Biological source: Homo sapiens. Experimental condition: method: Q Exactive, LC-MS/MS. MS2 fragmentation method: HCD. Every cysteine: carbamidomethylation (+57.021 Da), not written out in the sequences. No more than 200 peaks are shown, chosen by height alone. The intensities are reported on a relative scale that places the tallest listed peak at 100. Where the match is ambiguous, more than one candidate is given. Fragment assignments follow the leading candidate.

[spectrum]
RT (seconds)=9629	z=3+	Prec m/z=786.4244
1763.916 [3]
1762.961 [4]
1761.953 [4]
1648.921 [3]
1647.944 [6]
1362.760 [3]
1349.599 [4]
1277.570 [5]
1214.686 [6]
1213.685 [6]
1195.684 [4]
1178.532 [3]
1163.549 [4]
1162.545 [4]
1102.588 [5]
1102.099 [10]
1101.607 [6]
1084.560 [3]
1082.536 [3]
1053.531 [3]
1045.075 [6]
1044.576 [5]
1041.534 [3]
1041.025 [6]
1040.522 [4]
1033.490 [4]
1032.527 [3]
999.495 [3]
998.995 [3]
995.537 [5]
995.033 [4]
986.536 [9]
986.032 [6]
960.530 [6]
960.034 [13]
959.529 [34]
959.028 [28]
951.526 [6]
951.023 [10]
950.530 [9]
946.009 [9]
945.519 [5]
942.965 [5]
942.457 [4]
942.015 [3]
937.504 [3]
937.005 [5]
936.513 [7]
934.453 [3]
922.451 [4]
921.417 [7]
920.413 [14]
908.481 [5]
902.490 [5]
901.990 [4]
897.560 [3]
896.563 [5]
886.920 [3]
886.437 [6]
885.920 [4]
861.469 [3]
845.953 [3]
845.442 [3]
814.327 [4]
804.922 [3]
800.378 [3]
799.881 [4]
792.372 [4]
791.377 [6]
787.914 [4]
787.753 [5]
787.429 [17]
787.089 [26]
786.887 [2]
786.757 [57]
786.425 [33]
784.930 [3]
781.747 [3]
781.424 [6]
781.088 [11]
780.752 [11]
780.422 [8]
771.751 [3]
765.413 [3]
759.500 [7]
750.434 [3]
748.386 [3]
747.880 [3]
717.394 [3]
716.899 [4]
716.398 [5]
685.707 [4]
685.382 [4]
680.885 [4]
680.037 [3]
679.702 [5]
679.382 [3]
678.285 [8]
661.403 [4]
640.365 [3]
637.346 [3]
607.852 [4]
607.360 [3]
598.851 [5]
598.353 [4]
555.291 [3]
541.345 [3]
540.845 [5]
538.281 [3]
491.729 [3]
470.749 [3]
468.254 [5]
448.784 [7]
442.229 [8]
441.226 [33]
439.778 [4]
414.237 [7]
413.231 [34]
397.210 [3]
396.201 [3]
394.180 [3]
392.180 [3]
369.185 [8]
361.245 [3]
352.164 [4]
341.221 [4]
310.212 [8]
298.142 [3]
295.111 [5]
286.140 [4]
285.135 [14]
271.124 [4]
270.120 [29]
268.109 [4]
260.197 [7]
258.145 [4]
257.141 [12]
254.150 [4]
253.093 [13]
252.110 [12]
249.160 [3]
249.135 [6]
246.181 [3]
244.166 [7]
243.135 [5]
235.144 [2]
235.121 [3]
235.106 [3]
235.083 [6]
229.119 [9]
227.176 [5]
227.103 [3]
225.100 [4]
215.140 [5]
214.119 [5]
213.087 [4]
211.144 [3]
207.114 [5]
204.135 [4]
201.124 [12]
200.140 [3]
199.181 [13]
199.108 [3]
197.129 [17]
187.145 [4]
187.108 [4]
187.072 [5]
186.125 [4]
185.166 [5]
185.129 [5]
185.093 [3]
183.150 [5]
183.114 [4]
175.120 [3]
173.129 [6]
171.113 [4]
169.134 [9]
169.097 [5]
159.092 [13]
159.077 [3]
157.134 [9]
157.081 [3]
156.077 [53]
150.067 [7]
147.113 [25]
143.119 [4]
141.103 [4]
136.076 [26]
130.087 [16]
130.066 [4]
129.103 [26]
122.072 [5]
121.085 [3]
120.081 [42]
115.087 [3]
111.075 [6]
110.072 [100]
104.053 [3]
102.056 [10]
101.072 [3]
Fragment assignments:
y1	156.077
y2	270.120
y3	369.185
y4	468.254
y5	555.291
y13^2	747.880
y17^2	959.028
b4	441.226
b5	538.281
b6	637.346
b7	750.434
b9	950.530
b13^2	716.398
b15^2	845.442
b16^2	901.990
b17^2	945.519
b18^2	995.033
b19^2	1044.576
b20^2	1101.607
y2-18	252.110
y2-17	253.093
y3-17	352.164
b17-18^2	936.513
b18-18^2	986.032
b18-17^2	986.536
a2	129.103
a4	413.231
precursor-18^3	780.422
precursor^3	786.425
int(SV-18)	169.097
int(PV-28)	169.134
int(IS-28)	173.129
int(IS-18)	183.114
int(SP)	185.093
int(VN-28)	186.125
int(SV)	187.108
int(PV)	197.129
int(II-28)	199.181
int(IS)	201.124
int(PD)	213.087
int(VN)	214.119
int(IE-28)	215.140
int(II)	227.176
int(HP)	235.121
int(IE)	243.135
int(FH-28)	257.141
int(FH)	285.135
int(PVI)	310.212
immonium E	102.056
immonium H	110.072
immonium F	120.081
immonium H+i	111.075
immonium F+i	121.085
y1+i	157.081
int(FH-28)+i	258.145
y2+i	271.124
int(FH)+i	286.140
a4+i	414.237
b4+i	442.229
b13^2+i	716.899
b13^2+2i	717.394
y13^2+i	748.386
precursor-18^3+i	780.752
precursor-18^3+2i	781.088
precursor-18^3+3i	781.424
precursor^3+i	786.757
precursor^3+2i	787.089
precursor^3+3i	787.429
b16^2+i	902.490
b9+i	951.526
y17^2+i	959.529
y17^2+2i	960.034
y17^2+3i	960.530
b18^2+i	995.537
b19^2+i	1045.075
b20^2+i	1102.099
Top hit: GVFHPVIISPDRIEELSVVNH
How sure: fairly high
Also possible: RYNEDLELEDAIHTAILTLK (very low)
More than one sequence is compatible with the scan.
Elemental formula: C107H169N29O31
Theoretical neutral mass: 2356.2539 Da
Error: -1.1 ppm
Intensity explained: 61%
Protein match: Aldehyde oxidase (AOX1, Q06278)
Location: 279-299
Protein's organism: Homo sapiens